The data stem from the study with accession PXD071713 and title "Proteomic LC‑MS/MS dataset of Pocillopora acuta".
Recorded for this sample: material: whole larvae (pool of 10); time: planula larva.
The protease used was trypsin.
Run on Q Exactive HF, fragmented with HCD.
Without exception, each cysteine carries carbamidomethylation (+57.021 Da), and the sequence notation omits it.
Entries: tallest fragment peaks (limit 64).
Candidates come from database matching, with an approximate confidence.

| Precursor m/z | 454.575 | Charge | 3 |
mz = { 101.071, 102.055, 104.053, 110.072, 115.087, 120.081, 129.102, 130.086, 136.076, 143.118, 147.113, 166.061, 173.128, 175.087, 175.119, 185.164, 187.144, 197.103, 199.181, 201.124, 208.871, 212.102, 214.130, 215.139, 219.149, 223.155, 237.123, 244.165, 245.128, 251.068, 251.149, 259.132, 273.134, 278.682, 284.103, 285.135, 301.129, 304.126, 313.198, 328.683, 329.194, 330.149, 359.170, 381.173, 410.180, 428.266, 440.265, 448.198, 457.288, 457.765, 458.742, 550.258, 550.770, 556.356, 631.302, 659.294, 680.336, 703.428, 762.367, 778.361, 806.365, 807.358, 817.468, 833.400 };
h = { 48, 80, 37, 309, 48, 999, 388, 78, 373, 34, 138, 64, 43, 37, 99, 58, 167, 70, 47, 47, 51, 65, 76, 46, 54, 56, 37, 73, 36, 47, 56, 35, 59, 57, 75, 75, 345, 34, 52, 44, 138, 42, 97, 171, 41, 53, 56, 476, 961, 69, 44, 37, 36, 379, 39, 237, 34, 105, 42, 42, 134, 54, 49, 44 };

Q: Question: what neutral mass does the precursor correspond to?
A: Result 1360.703 Da; calc: (m/z − 1.00728) × 3.

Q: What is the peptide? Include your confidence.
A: YHFPNFVGRPK
Chance of being right: 0.99
Alternative assignments: none

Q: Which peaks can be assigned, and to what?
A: 110.07 (imm H), 120.08 (imm F), 129.10 (y1-18), 130.09 (y1-17), 136.08 (imm Y), 147.11 (y1), 212.10 (int(PN)), 214.13 (int(GR)), 244.17 (y2), 245.13 (int(FP)), 278.68 (y5(2+)), 285.14 (int(HF)), 301.13 (b2), 313.20 (int(VGR)), 330.15 (b5(2+)), 359.17 (int(FPN)), 440.27 (y4-17), 448.20 (b3), 457.29 (y4), 457.77 (y8(2+)), 550.77 (b9-18(2+)), 556.36 (y5), 631.30 (a5), 659.29 (b5), 703.43 (y6), 806.37 (b6), 817.47 (y7)

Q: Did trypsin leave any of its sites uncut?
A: None present.